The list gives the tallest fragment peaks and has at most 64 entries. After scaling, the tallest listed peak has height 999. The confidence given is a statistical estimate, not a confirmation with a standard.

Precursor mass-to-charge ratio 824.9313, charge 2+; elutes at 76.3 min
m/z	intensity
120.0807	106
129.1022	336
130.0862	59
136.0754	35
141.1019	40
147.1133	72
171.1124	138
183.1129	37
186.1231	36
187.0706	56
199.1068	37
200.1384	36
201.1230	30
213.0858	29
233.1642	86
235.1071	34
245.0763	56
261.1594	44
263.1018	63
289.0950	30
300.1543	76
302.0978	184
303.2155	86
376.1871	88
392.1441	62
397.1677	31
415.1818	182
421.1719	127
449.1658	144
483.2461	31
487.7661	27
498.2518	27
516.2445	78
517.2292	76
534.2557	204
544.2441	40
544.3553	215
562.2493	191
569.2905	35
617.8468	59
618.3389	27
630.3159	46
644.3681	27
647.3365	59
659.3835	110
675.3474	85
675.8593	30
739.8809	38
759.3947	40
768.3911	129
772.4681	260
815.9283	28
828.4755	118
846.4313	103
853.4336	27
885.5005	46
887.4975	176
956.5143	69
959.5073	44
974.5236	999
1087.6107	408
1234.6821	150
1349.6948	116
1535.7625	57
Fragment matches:
- F immonium, 120.08
- y1-H2O, 129.10
- y1-NH3, 130.09
- y1, 147.11
- b2, 171.11
- internal IS-H2O, 183.11
- internal GE, 187.07
- internal IS, 201.12
- internal FI-CO, 233.16
- internal DF-CO, 235.11
- internal ED, 245.08
- internal FI, 261.16
- internal DF, 263.10
- b3, 300.15
- internal GED, 302.10
- y2, 303.22
- internal DFI, 376.19
- internal EDF, 392.14
- b4-H2O, 397.17
- b4, 415.18
- internal GEDF, 449.17
- y8++, 487.77
- a5, 534.26
- b5-H2O, 544.24
- y4, 544.36
- b5, 562.25
- y10++, 617.85
- a6, 647.34
- y5, 659.38
- b6, 675.35
- y12++, 739.88
- y13-H2O++, 759.39
- y13++, 768.39
- y6, 772.47
- precursor-H2O++, 815.93
- y7, 887.50
- y8-H2O, 956.51
- y8, 974.52
- y9, 1087.61
- y10, 1234.68
- y11, 1349.69
- y13, 1535.76
Leading candidate: IGEDFISDLDQLRK
Conf.: confident
Lower-ranked matches: none in contention
Mods: none; Elemental formula: C72H117N19O25; Calculated monoisotopic mass: 1647.8468 Da; Backbone bonds with an ion: 12 of 13; Neutral mass: 1647.848 Da; Order not shown by the fragments: Q11-L12

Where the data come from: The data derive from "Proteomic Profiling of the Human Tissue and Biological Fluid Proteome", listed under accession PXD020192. Organism: Homo sapiens. Experimental condition: material: medulla oblongata; clinical group: normal. Digestion enzyme: trypsin. Recorded with HCD fragmentation (instrument: Q Exactive HF).